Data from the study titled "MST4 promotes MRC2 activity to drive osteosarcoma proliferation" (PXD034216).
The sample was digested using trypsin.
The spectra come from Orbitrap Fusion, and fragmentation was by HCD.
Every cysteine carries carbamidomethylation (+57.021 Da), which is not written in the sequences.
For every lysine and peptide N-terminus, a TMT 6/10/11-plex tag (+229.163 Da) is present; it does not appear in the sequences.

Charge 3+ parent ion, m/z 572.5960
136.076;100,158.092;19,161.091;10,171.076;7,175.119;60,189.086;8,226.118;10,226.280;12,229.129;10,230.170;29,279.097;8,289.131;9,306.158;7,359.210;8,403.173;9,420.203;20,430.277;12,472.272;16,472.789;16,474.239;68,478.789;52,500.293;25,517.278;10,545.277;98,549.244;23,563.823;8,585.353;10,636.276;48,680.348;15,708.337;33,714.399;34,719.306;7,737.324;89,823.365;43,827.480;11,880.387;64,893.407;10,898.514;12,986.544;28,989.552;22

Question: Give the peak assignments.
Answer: {"175.119": "y1", "306.158": "y2", "420.203": "y3", "549.244": "y4", "636.276": "y5", "737.324": "y6", "893.407": "y8", "359.210": "b1", "474.239": "b2", "545.277": "b3", "708.337": "b4", "823.365": "b5", "880.387": "b6", "158.092": "y1-NH3", "289.131": "y2-NH3", "403.173": "y3-NH3", "719.306": "y6-H2O", "517.278": "a3", "680.348": "a4", "161.091": "int(TS-CO)", "171.076": "int(TS-H2O)", "189.086": "int(TS)", "279.097": "int(YD)", "136.076": "Y immonium", "230.170": "intact tag"}

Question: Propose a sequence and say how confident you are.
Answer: EDAYDGVTSENMR
Conf.: 0.99

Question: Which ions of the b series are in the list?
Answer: b1, b2, b3, b4, b5 and b6.

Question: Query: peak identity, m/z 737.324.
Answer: For m/z 737.324, the assignment is y6: the last 6 residues (TSENMR), charge 1+.

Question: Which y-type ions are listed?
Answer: y1, y2, y3, y4, y5, y6 and y8.

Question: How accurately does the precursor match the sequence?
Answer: Computed m/z 572.5963, giving -0.6 ppm error.